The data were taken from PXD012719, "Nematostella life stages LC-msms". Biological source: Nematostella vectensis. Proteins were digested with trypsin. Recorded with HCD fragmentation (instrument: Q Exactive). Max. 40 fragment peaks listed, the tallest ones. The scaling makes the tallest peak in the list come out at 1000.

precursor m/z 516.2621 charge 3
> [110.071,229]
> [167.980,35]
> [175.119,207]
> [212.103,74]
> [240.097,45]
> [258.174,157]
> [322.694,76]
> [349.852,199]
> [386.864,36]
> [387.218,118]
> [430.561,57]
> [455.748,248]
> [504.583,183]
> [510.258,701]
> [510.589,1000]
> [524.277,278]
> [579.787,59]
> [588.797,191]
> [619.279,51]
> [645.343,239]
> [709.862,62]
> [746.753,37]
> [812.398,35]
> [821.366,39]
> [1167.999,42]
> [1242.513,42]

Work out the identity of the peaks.
175.119 (y_1) | 258.174 (y_4++) | 322.694 (y_5++) | 387.218 (y_6++) | 455.748 (y_7++) | 524.277 (y_8++) | 588.797 (y_9++) | 645.343 (y_10++) | 430.561 (y_10+++) | 709.862 (y_11++) | 579.787 (y_9-H2O++) | 240.097 (b_2-H2O) | 619.279 (b_5-H2O) | 510.258 (precursor-H2O+++) | 510.589 (precursor-NH3+++) | 110.071 (imm H)

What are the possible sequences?
QEIEHHEEAIRR
ID confidence: 99%